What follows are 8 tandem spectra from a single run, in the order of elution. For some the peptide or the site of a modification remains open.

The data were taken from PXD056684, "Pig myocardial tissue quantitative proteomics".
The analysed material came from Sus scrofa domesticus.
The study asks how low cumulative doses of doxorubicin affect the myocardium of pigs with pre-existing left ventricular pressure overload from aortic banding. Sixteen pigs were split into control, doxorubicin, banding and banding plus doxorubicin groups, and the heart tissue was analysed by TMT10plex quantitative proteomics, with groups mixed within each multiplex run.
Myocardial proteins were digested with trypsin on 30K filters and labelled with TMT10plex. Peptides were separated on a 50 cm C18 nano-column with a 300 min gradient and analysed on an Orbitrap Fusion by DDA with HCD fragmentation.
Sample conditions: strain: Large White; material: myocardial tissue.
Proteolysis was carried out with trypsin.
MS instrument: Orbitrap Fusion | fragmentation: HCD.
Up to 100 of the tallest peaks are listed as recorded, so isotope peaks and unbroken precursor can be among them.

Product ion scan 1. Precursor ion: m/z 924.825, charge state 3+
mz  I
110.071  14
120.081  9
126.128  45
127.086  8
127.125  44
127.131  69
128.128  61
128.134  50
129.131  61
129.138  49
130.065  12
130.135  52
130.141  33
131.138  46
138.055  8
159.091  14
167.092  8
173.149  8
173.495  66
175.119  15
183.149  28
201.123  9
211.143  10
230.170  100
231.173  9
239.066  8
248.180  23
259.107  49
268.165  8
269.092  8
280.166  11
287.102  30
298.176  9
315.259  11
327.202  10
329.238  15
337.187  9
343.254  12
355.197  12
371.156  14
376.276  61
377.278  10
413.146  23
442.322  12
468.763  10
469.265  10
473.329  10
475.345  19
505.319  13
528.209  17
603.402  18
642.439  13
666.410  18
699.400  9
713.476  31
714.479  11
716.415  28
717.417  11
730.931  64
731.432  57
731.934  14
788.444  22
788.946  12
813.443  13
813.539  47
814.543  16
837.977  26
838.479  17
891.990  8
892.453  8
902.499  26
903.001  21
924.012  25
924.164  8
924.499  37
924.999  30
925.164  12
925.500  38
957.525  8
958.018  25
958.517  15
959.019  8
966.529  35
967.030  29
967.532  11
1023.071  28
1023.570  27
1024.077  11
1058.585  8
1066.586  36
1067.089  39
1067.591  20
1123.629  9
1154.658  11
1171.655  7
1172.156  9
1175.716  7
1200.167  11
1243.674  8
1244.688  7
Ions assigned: y(1) +K(+229.16) at 376.276, y(2) +E at 505.319, y(5) +PGG at 716.415, imm F at 120.081, whole tag at 230.170, tag reporter at 126.128, tag reporter at 127.125, tag reporter at 127.131, tag reporter at 128.128, tag reporter at 128.134, tag reporter at 129.131, tag reporter at 129.138, tag reporter at 130.135, tag reporter at 130.141, tag reporter at 131.138, whole tag M+1 at 231.173, y(1) M+1 at 377.278, y(5) M+1 at 717.417
Peptide: (+229.16)-ASNEFGSVSC(+57.02)TATLTVTVPGGEK(+229.16) as its M+2 isotope
Confidence in the match: 0.40
Runners-up: nothing close
Observed mass: 2771.453 Da (M+2 peak)

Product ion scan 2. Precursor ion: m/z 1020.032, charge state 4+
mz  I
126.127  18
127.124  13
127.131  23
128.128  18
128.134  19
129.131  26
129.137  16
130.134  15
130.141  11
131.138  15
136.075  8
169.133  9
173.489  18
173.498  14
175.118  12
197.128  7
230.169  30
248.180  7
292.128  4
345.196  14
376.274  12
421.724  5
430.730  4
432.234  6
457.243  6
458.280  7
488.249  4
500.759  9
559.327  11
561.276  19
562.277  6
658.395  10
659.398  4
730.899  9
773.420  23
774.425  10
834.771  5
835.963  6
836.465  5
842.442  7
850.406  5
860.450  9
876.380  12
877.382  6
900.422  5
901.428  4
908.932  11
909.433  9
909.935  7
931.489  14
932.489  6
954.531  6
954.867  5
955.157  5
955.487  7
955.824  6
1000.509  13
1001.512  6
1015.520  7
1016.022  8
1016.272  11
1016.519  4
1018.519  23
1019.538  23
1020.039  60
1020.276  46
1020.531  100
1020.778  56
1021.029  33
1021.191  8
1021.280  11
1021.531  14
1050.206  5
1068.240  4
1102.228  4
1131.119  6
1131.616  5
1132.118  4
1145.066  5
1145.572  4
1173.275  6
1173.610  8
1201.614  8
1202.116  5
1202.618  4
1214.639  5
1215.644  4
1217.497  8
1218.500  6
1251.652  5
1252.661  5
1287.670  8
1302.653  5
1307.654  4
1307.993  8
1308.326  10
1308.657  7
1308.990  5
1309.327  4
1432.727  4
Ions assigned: y(1) +R at 175.118, y(3) +WA at 432.234, y(4) +E at 561.276, y(7) +EAD at 876.380, y(10) +PED at 1217.497, y(13)++ +QNK(+229.16) at 908.932, y(15)++ +K(+229.16)N(+0.98) at 1145.066, y(16)++ +I at 1201.614, y(20)+++ at 955.157, y(25)+++ at 1102.228, b(1) +(+229.16)-D at 345.196, b(2) +L at 458.280, b(3) +T at 559.327, b(4) +V at 658.395, b(5) +D at 773.420, b(6) +S at 860.450, b(7) +A at 931.489, b(10) +SPV at 1214.639, b(17)++ at 1131.119, y(13)-NH3++ at 900.422, b(6)-H2O at 842.442, b(8)-H2O at 1000.509, p-H2O++++ at 1015.520, int. PV-CO at 169.133, int. PV at 197.128, int. YQ at 292.128, int. PVYQ at 488.249, imm Y at 136.075, whole tag at 230.169, tag reporter at 126.127, tag reporter at 127.124, tag reporter at 127.131, tag reporter at 128.128, tag reporter at 128.134, tag reporter at 129.131, tag reporter at 129.137, tag reporter at 130.134, tag reporter at 130.141, tag reporter at 131.138, y(4) M+1 at 562.277, b(4) M+1 at 659.398, b(5) M+1 at 774.425, y(7) M+1 at 877.382, y(13)++ M+1 at 909.433, y(13)++ M+2 at 909.935, b(7) M+1 at 932.489, y(20)+++ M+1 at 955.487, y(20)+++ M+2 at 955.824, b(8)-H2O M+1 at 1001.512, b(17)++ M+1 at 1131.616, b(17)++ M+2 at 1132.118, y(15)++ M+1 at 1145.572, y(16)++ M+1 at 1202.116, y(16)++ M+2 at 1202.618, b(10) M+1 at 1215.644, y(10) M+1 at 1218.500
Peptide: (+229.16)-DLTVDSASPVYQAVIK(+229.16)N(+0.98)QNK(+229.16)PEDEADEWAR
Confidence in the match: 0.98
Runners-up: nothing close
Calculated mass: 4076.0947 Da
Observed mass: 4076.099 Da
Order not shown by the fragments: S8-V10, Y11-V14, K16-N17, Q18-K20, P21-D23, E24-D26, W28-A29

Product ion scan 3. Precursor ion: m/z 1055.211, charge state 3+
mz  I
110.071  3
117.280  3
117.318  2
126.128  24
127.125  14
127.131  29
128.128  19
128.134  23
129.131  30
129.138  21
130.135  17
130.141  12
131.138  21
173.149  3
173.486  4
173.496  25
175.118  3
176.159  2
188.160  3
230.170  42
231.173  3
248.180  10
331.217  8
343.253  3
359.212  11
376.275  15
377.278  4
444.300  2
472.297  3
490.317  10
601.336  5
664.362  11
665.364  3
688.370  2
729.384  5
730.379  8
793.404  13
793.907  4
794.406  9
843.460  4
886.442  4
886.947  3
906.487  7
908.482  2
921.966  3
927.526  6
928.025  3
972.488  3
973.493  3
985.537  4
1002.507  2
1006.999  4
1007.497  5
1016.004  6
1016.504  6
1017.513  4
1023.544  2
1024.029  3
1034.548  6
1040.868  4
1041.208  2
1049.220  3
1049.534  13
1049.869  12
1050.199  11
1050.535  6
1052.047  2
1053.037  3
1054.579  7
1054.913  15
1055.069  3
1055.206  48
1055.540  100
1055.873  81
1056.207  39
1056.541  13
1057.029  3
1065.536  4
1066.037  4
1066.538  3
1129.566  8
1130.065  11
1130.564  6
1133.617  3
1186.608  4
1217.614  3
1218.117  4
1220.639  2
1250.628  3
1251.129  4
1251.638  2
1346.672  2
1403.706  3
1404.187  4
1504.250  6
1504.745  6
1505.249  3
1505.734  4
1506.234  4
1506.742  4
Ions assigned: y(1) +K(+229.16) at 376.275, y(2) +N at 490.317, y(17)++ at 1053.037, y(20)++ +ISE at 1217.614, y(22)++ +EE at 1346.672, b(1) +(+229.16)-E at 359.212, b(2) +L at 472.297, b(3) +E at 601.336, b(4) +E at 730.379, b(5) +I at 843.460, b(10)++ at 729.384, b(14)++ at 886.442, b(15)++ +A at 921.966, a(1) at 331.217, a(2) at 444.300, p-H2O+++ at 1049.220, p-NH3+++ at 1049.534, p+++ at 1055.206, whole tag at 230.170, tag reporter at 126.128, tag reporter at 127.125, tag reporter at 127.131, tag reporter at 128.128, tag reporter at 128.134, tag reporter at 129.131, tag reporter at 129.138, tag reporter at 130.135, tag reporter at 130.141, tag reporter at 131.138, whole tag M+1 at 231.173, y(1) M+1 at 377.278, b(14)++ M+1 at 886.947, p-NH3+++ M+1 at 1049.869, p-NH3+++ M+2 at 1050.199, p-NH3+++ M+3 at 1050.535, p+++ M+1 at 1055.540, p+++ M+2 at 1055.873, p+++ M+3 at 1056.207, y(20)++ M+1 at 1218.117
Peptide: (+229.16)-ELEEISERLEEAGGASSVQIEM(+57.02)NK(+229.16)
Confidence in the match: 0.40
Runners-up: (+229.16)-ELEEISERLEEAGGASSVQIE(+57.02)MNK(+229.16) (confidence 0.35)
Too few site-determining ions to place the modification firmly.
Observed mass: 3162.611 Da

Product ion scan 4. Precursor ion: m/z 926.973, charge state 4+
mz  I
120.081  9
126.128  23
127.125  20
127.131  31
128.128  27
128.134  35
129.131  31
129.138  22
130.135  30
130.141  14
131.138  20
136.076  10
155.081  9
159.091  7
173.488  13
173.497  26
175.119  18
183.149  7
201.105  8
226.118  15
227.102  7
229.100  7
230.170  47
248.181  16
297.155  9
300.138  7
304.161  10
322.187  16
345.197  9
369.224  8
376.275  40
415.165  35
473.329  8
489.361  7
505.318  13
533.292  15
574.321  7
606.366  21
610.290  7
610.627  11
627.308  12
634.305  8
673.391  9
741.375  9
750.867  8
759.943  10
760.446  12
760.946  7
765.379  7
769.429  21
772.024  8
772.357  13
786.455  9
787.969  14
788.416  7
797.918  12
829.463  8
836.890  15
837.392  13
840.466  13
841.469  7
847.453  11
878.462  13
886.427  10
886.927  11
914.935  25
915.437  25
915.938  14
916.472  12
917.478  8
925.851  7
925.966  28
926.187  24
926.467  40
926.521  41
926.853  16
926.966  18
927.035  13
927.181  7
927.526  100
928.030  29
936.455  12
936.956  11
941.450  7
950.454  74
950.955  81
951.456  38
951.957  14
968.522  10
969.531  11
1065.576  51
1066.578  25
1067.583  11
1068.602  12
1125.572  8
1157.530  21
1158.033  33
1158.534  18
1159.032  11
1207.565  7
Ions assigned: y(1) +K(+229.16) at 376.275, y(2) +E at 505.318, y(3) +T at 606.366, y(4) +Y at 769.429, y(5) +A at 840.466, y(7) +GA at 968.522, y(8) +P at 1065.576, y(8)++ at 533.292, b(1) +(+229.16)-D at 345.197, b(4) +C(+57.02)FI at 765.379, b(5) +I at 878.462, b(10)++ at 750.867, b(12)++ +GD at 836.890, b(13)++ +V at 886.427, b(14)++ +G at 914.935, b(14)+++ at 610.290, b(15)++ +A at 950.454, b(19)++ at 1157.530, b(19)+++ at 772.024, b(15)-H2O++ at 941.450, int. GAP at 226.118, int. PGAA at 297.155, int. APM at 300.138, int. PMAD at 415.165, imm F at 120.081, imm Y at 136.076, whole tag at 230.170, tag reporter at 126.128, tag reporter at 127.125, tag reporter at 127.131, tag reporter at 128.128, tag reporter at 128.134, tag reporter at 129.131, tag reporter at 129.138, tag reporter at 130.135, tag reporter at 130.141, tag reporter at 131.138, b(14)+++ M+1 at 610.627, b(19)+++ M+1 at 772.357, b(12)++ M+1 at 837.392, y(5) M+1 at 841.469, b(13)++ M+1 at 886.927, b(14)++ M+1 at 915.437, b(14)++ M+2 at 915.938, b(15)++ M+1 at 950.955, b(15)++ M+2 at 951.456, b(15)++ M+3 at 951.957, y(7) M+1 at 969.531, y(8) M+1 at 1066.578, y(8) M+2 at 1067.583, b(19)++ M+1 at 1158.033, b(19)++ M+2 at 1158.534, b(19)++ M+3 at 1159.032
Peptide: (+229.16)-DC(+57.02)FIIYQGHHGDVGAPMADVILPGAAYTEK(+229.16) as its M+1 isotope
Confidence in the match: 0.99
Runners-up: nothing close
Calculated mass: 3702.8580 Da
Observed mass: 3703.863 Da (M+1 peak)
Order not shown by the fragments: C2-I4, Y6-H10, G11-D12, P16-D19, V20-L22, G24-A25

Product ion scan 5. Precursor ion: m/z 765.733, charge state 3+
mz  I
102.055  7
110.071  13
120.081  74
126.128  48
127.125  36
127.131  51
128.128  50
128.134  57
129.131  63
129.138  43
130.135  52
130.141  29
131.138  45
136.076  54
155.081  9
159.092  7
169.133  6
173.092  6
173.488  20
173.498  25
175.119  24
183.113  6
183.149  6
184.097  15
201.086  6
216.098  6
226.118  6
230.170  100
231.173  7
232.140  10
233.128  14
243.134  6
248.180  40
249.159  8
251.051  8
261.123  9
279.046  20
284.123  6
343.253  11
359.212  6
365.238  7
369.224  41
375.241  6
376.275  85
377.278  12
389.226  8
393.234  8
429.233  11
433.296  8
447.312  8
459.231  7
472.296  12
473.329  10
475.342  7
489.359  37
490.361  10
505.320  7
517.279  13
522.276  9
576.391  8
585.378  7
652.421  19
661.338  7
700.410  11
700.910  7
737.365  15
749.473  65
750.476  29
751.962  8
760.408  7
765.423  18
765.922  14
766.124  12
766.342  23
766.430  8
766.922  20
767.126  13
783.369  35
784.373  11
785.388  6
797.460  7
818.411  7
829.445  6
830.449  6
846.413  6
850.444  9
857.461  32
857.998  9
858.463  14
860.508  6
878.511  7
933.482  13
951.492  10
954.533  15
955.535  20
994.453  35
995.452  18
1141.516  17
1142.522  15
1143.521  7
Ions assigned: y(1) +K(+229.16) at 376.275, y(2) +L at 489.359, y(3) +Y at 652.421, y(4) +P at 749.473, y(4)++ at 375.241, y(5) +E at 878.511, b(1) +(+229.16)-Y at 393.234, b(2) +E at 522.276, b(5) +EDK(+100.02) at 994.453, b(6) +F at 1141.516, y(5)-H2O at 860.508, a(1) at 365.238, imm E at 102.055, imm F at 120.081, imm Y at 136.076, whole tag at 230.170, tag reporter at 126.128, tag reporter at 127.125, tag reporter at 127.131, tag reporter at 128.128, tag reporter at 128.134, tag reporter at 129.131, tag reporter at 129.138, tag reporter at 130.135, tag reporter at 130.141, tag reporter at 131.138, whole tag M+1 at 231.173, y(1) M+1 at 377.278, y(2) M+1 at 490.361, y(4) M+1 at 750.476, b(5) M+1 at 995.452, b(6) M+1 at 1142.522, b(6) M+2 at 1143.521
Peptide: (+229.16)-YEEDK(+100.02)FYLEPYLK(+229.16)
Confidence in the match: 0.90
Runners-up: nothing close
Calculated mass: 2294.1764 Da
Protein match: Cytochrome b-c1 complex subunit 7 (UQCRB, A0A4X1U2M7)
Observed mass: 2294.177 Da
Order not shown by the fragments: E3-K5, Y7-L8

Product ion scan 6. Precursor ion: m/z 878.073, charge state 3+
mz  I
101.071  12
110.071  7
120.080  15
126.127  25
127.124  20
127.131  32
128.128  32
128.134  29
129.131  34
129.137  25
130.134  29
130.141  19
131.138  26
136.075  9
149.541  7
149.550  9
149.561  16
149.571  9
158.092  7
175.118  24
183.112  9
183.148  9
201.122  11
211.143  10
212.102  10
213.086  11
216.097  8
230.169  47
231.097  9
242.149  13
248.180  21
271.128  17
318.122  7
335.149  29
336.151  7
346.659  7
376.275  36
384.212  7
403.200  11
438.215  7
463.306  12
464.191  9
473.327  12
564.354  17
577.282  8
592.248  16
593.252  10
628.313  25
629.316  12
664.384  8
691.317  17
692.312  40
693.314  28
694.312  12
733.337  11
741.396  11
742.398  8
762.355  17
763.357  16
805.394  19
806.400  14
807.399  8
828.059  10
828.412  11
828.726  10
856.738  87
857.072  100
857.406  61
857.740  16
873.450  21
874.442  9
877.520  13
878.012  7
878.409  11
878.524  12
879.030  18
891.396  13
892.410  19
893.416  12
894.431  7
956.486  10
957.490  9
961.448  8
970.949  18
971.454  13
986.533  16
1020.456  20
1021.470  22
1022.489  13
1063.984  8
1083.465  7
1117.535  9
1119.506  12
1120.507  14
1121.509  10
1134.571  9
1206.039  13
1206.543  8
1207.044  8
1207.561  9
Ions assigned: y(1) +R at 175.118, y(2) +C(+57.02) at 335.149, y(3) +E at 464.191, y(4) +Q at 592.248, y(5) +V at 691.317, y(6) +A at 762.355, y(7) +E at 891.396, y(9) +VE at 1119.506, y(16)++ at 970.949, y(18)++ +AD at 1063.984, b(3) +(+229.16)-M(+15.99)EA at 577.282, b(4) +D at 692.312, b(5) +L at 805.394, y(1)-NH3 at 158.092, y(2)-NH3 at 318.122, b(4)-CH4SO at 628.313, b(5)-CH4SO at 741.396, b(7)-CH4SO at 956.486, p-CH4SO+++ at 856.738, imm Q at 101.071, whole tag at 230.169, tag reporter at 126.127, tag reporter at 127.124, tag reporter at 127.131, tag reporter at 128.128, tag reporter at 128.134, tag reporter at 129.131, tag reporter at 129.137, tag reporter at 130.134, tag reporter at 130.141, tag reporter at 131.138, y(2) M+1 at 336.151, y(4) M+1 at 593.252, b(4)-CH4SO M+1 at 629.316, b(4) M+1 at 693.314, b(4) M+2 at 694.312, b(5)-CH4SO M+1 at 742.398, y(6) M+1 at 763.357, b(5) M+1 at 806.400, b(5) M+2 at 807.399, p-CH4SO+++ M+1 at 857.072, p-CH4SO+++ M+2 at 857.406, p-CH4SO+++ M+3 at 857.740, b(7)-CH4SO M+1 at 957.490, y(16)++ M+1 at 971.454, y(9) M+1 at 1120.507, y(9) M+2 at 1121.509
Peptide: (+229.16)-M(+15.99)EADLSQLQTEVEEAVQEC(+57.02)R, carrying a sodium ion in place of a proton (+21.982 Da) at an undetermined site
Confidence in the match: 0.90
Runners-up: nothing close
Observed mass: 2631.197 Da

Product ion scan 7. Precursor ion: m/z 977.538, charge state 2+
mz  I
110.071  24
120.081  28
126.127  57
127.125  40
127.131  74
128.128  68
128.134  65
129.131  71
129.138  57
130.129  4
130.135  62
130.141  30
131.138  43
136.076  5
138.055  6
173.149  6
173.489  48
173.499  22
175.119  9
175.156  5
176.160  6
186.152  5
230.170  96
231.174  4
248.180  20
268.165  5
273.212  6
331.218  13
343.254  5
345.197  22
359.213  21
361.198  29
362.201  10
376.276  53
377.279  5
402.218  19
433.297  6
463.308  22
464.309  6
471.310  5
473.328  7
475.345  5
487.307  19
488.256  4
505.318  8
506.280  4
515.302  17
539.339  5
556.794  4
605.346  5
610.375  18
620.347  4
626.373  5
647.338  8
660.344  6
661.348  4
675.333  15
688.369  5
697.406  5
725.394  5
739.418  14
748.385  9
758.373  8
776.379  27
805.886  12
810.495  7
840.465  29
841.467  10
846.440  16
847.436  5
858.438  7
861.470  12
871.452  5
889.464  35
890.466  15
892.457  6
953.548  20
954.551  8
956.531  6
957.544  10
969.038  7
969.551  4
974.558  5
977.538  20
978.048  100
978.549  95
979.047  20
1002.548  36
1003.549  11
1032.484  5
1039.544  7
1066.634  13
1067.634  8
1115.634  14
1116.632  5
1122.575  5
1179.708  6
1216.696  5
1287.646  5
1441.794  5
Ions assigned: y(1) +R at 175.119, y(2) +W at 361.198, y(5) +LAD at 660.344, y(8)++ +SLD at 488.256, b(1) +(+229.16)-E at 359.213, b(4) +PGL at 626.373, b(5) +A at 697.406, b(6) +L at 810.495, a(1) at 331.218, whole tag at 230.170, tag reporter at 126.127, tag reporter at 127.125, tag reporter at 127.131, tag reporter at 128.128, tag reporter at 128.134, tag reporter at 129.131, tag reporter at 129.138, tag reporter at 130.129, tag reporter at 130.135, tag reporter at 130.141, tag reporter at 131.138, whole tag M+1 at 231.174, y(2) M+1 at 362.201, y(5) M+1 at 661.348
Peptide: (+229.16)-EPGLALAPSLDLADWR as its M+1 isotope
Confidence in the match: 0.60
Runners-up: nothing close
Observed mass: 1953.061 Da (M+1 peak)

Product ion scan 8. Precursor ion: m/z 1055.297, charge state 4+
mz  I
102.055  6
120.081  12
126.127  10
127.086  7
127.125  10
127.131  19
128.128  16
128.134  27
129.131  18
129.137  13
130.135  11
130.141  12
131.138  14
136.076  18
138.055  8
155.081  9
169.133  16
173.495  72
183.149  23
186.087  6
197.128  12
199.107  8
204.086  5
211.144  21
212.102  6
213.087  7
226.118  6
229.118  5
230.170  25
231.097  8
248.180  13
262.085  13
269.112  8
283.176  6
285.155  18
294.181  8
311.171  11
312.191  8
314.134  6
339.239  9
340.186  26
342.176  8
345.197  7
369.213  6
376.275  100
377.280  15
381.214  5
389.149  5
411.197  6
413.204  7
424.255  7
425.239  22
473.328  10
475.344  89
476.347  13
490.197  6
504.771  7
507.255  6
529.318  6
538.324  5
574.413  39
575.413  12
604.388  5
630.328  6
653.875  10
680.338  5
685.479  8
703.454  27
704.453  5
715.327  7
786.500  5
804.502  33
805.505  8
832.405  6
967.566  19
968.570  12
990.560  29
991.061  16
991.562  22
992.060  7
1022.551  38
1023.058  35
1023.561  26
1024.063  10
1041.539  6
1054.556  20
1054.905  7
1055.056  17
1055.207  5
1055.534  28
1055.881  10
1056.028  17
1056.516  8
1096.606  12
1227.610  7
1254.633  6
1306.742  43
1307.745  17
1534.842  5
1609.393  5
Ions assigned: y(1) +K(+229.16) at 376.275, y(2) +V at 475.344, y(3) +V at 574.413, y(4) +E at 703.454, y(5) +T at 804.502, y(6) +Y at 967.566, y(7) +E at 1096.606, y(9) +PL at 1306.742, y(9)++ at 653.875, y(11) +DL at 1534.842, b(2) +NA at 186.087, b(3) +V at 285.155, b(4) +G at 342.176, b(13) at 1254.633, b(5)-H2O at 411.197, int. GP-CO at 127.086, int. GP at 155.081, int. PV-CO at 169.133, int. PI-CO at 183.149, int. PV at 197.128, int. PI at 211.144, int. NP at 212.102, int. TE-H2O at 213.087, int. EV at 229.118, int. TE at 231.097, int. TC(+57.02) at 262.085, int. PIT-H2O at 294.181, int. GGPV at 311.171, int. PIT at 312.191, int. PSE at 314.134, int. PLE at 340.186, int. GPIT at 369.213, int. C(+57.02)ID at 389.149, int. PSEV at 413.204, int. PVID at 425.239, int. TC(+57.02)ID at 490.197, int. PVIDL at 538.324, imm E at 102.055, imm Y at 136.076, whole tag at 230.170, tag reporter at 126.127, tag reporter at 127.125, tag reporter at 127.131, tag reporter at 128.128, tag reporter at 128.134, tag reporter at 129.131, tag reporter at 129.137, tag reporter at 130.135, tag reporter at 130.141, tag reporter at 131.138, y(1) M+1 at 377.280, y(2) M+1 at 476.347, y(3) M+1 at 575.413, y(4) M+1 at 704.453, y(5) M+1 at 805.505, y(6) M+1 at 968.570, y(9) M+1 at 1307.745
Peptide: NAVGSISNPSEVVGPITC(+57.02)IDSYGGPVIDLPLEYTEVVK(+229.16)
Confidence in the match: 0.90
Runners-up: nothing close
Calculated mass: 4217.1656 Da
Observed mass: 4217.159 Da
Order not shown by the fragments: N1-A2, S5-V13, G14-I27, D28-L29, P30-L31